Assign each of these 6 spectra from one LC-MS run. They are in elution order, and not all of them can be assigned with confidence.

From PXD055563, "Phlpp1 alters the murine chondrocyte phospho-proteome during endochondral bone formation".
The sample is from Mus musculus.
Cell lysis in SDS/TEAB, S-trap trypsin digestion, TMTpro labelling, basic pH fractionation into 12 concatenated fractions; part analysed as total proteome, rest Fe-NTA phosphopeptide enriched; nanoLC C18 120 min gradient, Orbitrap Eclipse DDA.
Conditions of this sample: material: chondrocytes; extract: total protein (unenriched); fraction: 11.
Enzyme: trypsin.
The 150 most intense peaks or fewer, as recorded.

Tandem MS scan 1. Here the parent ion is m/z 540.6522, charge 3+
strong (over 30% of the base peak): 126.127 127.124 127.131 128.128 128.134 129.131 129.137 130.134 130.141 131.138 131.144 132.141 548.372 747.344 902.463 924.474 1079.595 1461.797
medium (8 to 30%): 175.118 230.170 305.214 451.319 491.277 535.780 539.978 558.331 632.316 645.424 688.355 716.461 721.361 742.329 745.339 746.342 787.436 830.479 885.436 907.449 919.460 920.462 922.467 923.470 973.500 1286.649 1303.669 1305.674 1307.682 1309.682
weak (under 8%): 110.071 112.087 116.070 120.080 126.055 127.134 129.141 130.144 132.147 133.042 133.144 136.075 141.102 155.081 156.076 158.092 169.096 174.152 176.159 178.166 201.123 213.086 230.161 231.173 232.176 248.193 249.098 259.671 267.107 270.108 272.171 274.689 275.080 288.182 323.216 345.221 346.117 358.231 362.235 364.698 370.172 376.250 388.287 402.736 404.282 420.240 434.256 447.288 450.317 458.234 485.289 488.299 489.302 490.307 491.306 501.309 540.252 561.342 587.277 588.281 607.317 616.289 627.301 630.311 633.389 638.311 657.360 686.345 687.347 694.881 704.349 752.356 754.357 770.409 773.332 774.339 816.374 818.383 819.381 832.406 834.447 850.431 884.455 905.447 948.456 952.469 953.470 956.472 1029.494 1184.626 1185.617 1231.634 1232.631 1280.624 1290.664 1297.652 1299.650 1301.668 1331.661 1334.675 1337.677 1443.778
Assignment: (+304.21)-GRGPDDAPPK(+304.21) with an M+2 precursor (confidence 90%)
Cleavages seen: 8 of 9 | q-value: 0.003 | Source protein: A-kinase anchoring protein 17A (Akap17a, A0AAA9WW07) | Order taken from the database: P4-D5
Annotated peaks: 451.319 y1, 548.372 y2, 274.689 y2^2, 645.424 y3, 323.216 y3^2, 716.461 y4, 362.235 b1, 259.671 b2^2, 288.182 b3^2, 787.436 b5, 902.463 b6, 973.500 b7, 535.780 b8^2, 501.309 b2-NH3, 558.331 b3-NH3, 770.409 b5-NH3, 884.455 b6-H2O, 885.436 b6-NH3, 956.472 b7-NH3, 539.978 p^3, 270.108 internal GPD, 112.087 immonium R-NH3, 305.214 tag ion, 126.127 reporter ion, 127.124 reporter ion, 127.131 reporter ion, 127.134 reporter ion, 128.128 reporter ion, 128.134 reporter ion, 129.131 reporter ion, 129.137 reporter ion, 129.141 reporter ion, 130.134 reporter ion, 130.141 reporter ion, 130.144 reporter ion, 131.138 reporter ion, 131.144 reporter ion, 132.141 reporter ion, 132.147 reporter ion, 133.144 reporter ion

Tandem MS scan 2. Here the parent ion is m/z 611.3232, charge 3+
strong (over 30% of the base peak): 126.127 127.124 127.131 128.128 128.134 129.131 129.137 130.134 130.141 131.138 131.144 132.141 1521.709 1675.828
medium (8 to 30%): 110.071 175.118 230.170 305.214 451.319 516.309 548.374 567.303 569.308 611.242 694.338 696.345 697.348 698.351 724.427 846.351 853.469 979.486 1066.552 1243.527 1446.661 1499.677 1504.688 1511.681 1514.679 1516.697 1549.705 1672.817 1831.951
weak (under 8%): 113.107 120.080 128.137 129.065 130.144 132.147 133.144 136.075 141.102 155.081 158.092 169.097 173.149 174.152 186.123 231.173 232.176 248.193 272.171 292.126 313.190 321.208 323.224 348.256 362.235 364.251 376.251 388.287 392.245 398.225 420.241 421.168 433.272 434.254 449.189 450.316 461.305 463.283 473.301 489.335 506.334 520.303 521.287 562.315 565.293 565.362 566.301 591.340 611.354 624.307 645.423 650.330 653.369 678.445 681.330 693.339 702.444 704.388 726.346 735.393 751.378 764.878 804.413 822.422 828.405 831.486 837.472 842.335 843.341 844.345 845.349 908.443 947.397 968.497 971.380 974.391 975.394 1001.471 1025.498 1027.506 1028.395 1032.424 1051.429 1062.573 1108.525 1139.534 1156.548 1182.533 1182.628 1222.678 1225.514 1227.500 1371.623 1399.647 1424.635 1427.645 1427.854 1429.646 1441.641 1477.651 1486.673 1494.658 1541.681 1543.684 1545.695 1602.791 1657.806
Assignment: (+304.21)-SEETLDEGPPK(+304.21) plus a sodium ion in place of a proton (+21.982 Da), site not determined (confidence 40%)
Annotated peaks: 451.319 y1, 548.374 y2, 645.423 y3, 702.444 y4, 853.469 y5, 968.497 y6, 1182.628 y8, 392.245 b1, 521.287 b2, 650.330 b3, 751.378 b4, 979.486 b6, 364.251 a1, 1831.951 p, 305.214 tag ion, 126.127 reporter ion, 127.124 reporter ion, 127.131 reporter ion, 128.128 reporter ion, 128.134 reporter ion, 128.137 reporter ion, 129.131 reporter ion, 129.137 reporter ion, 130.134 reporter ion, 130.141 reporter ion, 130.144 reporter ion, 131.138 reporter ion, 131.144 reporter ion, 132.141 reporter ion, 132.147 reporter ion, 133.144 reporter ion

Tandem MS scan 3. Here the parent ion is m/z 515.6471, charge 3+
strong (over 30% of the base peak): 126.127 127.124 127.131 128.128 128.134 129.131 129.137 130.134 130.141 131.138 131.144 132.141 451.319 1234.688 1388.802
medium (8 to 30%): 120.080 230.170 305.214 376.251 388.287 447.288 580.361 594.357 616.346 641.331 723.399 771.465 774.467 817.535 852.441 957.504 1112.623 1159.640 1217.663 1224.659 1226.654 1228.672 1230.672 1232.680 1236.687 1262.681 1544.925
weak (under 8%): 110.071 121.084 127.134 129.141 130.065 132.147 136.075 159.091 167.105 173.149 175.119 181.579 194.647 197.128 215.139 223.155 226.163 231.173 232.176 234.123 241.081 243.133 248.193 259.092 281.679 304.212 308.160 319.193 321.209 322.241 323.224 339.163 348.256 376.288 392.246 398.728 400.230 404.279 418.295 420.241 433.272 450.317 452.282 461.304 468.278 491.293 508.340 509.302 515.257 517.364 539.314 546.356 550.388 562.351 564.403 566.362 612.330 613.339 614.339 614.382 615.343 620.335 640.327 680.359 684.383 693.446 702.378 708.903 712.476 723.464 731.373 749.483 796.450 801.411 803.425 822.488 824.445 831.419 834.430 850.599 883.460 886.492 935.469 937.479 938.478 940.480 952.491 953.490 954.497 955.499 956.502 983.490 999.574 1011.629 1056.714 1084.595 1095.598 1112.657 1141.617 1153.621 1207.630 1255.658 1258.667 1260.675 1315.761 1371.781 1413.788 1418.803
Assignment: (+304.21)-QIIDAINK(+304.21) + a sodium ion in place of a proton (+21.982 Da) (site open) (confidence 40%)
Annotated peaks: 451.319 y1, 226.163 y1^2, 749.483 y4, 886.492 y5, 999.574 y6, 1112.657 y7, 433.272 b1, 546.356 b2, 796.450 b4, 1544.925 p, 305.214 tag ion, 126.127 reporter ion, 127.124 reporter ion, 127.131 reporter ion, 127.134 reporter ion, 128.128 reporter ion, 128.134 reporter ion, 129.131 reporter ion, 129.137 reporter ion, 129.141 reporter ion, 130.134 reporter ion, 130.141 reporter ion, 131.138 reporter ion, 131.144 reporter ion, 132.141 reporter ion, 132.147 reporter ion

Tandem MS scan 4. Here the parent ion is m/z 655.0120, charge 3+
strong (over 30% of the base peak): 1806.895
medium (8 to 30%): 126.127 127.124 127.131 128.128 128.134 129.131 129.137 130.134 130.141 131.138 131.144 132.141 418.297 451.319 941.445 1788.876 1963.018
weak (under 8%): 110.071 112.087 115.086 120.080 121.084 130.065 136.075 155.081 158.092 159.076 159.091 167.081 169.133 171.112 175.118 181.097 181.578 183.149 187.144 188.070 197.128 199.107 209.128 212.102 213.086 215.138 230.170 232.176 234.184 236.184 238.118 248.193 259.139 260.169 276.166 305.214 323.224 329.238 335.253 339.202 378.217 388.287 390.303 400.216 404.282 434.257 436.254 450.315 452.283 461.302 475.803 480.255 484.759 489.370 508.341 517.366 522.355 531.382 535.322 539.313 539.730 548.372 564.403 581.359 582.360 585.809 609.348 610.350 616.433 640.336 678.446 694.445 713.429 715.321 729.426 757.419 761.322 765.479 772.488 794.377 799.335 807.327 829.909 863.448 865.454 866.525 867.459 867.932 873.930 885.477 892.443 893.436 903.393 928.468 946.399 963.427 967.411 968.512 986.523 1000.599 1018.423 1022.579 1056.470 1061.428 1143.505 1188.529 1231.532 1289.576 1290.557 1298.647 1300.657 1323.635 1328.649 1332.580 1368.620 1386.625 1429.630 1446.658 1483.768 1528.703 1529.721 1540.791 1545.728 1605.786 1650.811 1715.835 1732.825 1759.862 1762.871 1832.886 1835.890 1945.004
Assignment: (+304.21)-LVPTGLDFGQEGFTR plus a sodium ion in place of a proton (+21.982 Da), site not determined (confidence 90%)
Source protein: 28S rRNA (cytosine-C(5))-methyltransferase (Nop2, Q922K7)
Annotated peaks: 175.118 y1, 276.166 y2, 480.255 y4, 794.377 y7, 941.445 y8, 539.730 y9^2, 1446.658 y13, 1545.728 y14, 418.297 b1, 517.366 b2, 772.488 b5, 1022.579 b7, 1483.768 b11, 1540.791 b12, 158.092 y1-NH3, 259.139 y2-NH3, 1061.428 y9-NH3, 1231.532 y11-NH3, 1332.580 y12-NH3, 1429.630 y13-NH3, 715.321 y13-NH3^2, 1528.703 y14-NH3, 390.303 a1, 489.370 a2, 1963.018 p, 112.087 immonium R-NH3, 120.080 immonium F, 305.214 tag ion, 126.127 reporter ion, 127.124 reporter ion, 127.131 reporter ion, 128.128 reporter ion, 128.134 reporter ion, 129.131 reporter ion, 129.137 reporter ion, 130.134 reporter ion, 130.141 reporter ion, 131.138 reporter ion, 131.144 reporter ion, 132.141 reporter ion, 121.084 immonium F+i

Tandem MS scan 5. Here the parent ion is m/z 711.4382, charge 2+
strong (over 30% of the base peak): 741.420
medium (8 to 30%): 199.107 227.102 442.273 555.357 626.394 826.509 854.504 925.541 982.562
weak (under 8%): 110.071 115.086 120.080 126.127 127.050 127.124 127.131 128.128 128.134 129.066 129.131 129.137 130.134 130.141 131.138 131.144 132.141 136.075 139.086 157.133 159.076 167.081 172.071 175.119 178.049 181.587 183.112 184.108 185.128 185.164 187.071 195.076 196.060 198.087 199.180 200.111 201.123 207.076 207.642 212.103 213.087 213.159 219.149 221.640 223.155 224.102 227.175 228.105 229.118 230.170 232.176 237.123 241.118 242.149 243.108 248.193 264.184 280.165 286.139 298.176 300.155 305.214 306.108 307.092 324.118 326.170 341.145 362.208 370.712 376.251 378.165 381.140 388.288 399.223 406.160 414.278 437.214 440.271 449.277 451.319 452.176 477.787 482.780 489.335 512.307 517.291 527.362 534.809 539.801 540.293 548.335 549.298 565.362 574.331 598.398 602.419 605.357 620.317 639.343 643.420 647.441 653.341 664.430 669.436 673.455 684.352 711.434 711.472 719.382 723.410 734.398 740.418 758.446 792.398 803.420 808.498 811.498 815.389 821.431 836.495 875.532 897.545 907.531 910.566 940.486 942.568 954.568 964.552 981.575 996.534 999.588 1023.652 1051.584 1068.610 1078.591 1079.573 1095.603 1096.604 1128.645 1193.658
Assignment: DAVLLVFVNK(+304.21) (confidence 90%)
Cleavages seen: 8 of 9 | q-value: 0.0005 | Source protein: ADP-ribosylation factor 2 (Arf2, Q8BSL7) | Order taken from the database: D1-A2
Annotated peaks: 451.319 y1, 565.362 y2, 664.430 y3, 811.498 y4, 910.566 y5, 1023.652 y6, 187.071 b2, 286.139 b3, 399.223 b4, 512.307 b5, 758.446 b7, 548.335 y2-NH3, 159.076 a2, 711.434 p^2, 120.080 immonium F, 305.214 tag ion, 126.127 reporter ion, 127.124 reporter ion, 127.131 reporter ion, 128.128 reporter ion, 128.134 reporter ion, 129.131 reporter ion, 129.137 reporter ion, 130.134 reporter ion, 130.141 reporter ion, 131.138 reporter ion, 131.144 reporter ion, 132.141 reporter ion

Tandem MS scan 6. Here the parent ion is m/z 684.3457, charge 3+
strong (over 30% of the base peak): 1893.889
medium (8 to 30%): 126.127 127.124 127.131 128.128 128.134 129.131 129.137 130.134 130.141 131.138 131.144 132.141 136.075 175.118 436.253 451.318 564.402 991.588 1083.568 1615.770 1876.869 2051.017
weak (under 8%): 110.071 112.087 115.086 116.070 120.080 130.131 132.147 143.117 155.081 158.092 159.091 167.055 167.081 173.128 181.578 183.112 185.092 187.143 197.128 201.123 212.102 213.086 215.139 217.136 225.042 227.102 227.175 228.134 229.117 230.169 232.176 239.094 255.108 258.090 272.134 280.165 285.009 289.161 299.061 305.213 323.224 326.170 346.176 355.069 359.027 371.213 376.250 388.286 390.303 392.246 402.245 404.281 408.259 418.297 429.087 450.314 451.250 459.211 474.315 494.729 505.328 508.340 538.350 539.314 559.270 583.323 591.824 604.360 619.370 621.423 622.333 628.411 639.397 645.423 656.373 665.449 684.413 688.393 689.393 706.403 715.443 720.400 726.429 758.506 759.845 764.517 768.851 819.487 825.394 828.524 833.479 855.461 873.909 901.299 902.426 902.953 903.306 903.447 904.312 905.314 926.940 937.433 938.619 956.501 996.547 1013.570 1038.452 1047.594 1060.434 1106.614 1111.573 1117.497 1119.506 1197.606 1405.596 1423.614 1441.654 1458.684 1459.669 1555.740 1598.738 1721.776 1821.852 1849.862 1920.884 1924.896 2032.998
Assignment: (+304.21)-MPC(+57.02)TEDYLSLILNR plus a sodium ion in place of a proton (+21.982 Da), site not determined (confidence 90%)
Source protein: Albumin (ALB, P02769)
Annotated peaks: 175.118 y1, 289.161 y2, 402.245 y3, 628.411 y5, 715.443 y6, 828.524 y7, 991.588 y8, 1106.614 y9, 1615.770 y13, 436.253 b1, 1060.434 b6, 1423.614 b9, 158.092 y1-NH3, 272.134 y2-NH3, 1598.738 y13-NH3, 1405.596 b9-H2O, 408.259 a1, 2051.017 p, 112.087 immonium R-NH3, 136.075 immonium Y, 305.213 tag ion, 126.127 reporter ion, 127.124 reporter ion, 127.131 reporter ion, 128.128 reporter ion, 128.134 reporter ion, 129.131 reporter ion, 129.137 reporter ion, 130.131 reporter ion, 130.134 reporter ion, 130.141 reporter ion, 131.138 reporter ion, 131.144 reporter ion, 132.141 reporter ion, 132.147 reporter ion